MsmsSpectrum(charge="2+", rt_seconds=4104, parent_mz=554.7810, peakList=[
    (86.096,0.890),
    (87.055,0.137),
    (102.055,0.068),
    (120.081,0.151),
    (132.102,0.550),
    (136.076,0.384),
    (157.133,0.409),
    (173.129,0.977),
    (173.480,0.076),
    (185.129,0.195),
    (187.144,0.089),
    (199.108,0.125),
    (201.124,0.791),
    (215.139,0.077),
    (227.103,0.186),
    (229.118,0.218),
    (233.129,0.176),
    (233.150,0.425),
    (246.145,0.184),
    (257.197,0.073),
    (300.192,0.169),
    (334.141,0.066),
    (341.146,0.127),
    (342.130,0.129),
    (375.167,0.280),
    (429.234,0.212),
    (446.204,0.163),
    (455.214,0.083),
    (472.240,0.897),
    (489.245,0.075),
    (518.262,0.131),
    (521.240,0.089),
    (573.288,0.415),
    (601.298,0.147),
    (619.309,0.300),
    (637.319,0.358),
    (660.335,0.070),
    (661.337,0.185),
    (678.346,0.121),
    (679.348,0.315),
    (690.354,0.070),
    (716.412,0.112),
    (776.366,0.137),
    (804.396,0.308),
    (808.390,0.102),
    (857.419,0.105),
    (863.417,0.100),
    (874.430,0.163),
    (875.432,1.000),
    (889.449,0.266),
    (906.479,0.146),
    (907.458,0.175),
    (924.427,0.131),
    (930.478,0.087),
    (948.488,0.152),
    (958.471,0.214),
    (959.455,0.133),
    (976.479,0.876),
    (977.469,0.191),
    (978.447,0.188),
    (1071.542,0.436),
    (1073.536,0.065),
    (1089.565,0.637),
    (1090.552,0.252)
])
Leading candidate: ALSTYTPENL (prob. 99%)
Formula: C49H77N11O18
Precursor mass error: +2.4 ppm
Explained intensity: 34%
Bond coverage: 5 of 9
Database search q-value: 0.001
Protein's organism: Homo sapiens
Measured neutral mass: 1107.547 Da
Order not shown by the fragments: A1-L2, S3-Y5, P7-E8
Assignments:
ion	m/z
y_4	472.240
immonium L/I	86.096
y_1	132.102
y_5	573.288
a_2	157.133
immonium Y	136.076
b_6	637.319
b_6-H2O	619.309
y_2-NH3	229.118
b_2	185.129
y_2	246.145
immonium N	87.055
b_9-H2O	959.455
b_5-H2O	518.262
y_8	924.427
int PEN	341.146
b_8	863.417
y_4-NH3	455.214
immonium E	102.055
Apparently also in the isolation window: TVVEPYNATL, charge 2, m/z 553.79; its peaks: b_2 201.124, y_2 233.150, b_3 300.192, b_4 429.234, y_6 678.346, b_8 874.430

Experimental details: Organism: Homo sapiens. Sample conditions: run type: fraction series; strain: SK-N-MC expressing HLA-A*02:01; material: cells; health: Ewing sarcoma; treatment: untreated; extract: HLA class I peptides (bb7.2 immunoprecipitation); fraction: 8. No protease digestion was performed before the peptides were measured. Spectrometer: Orbitrap Fusion.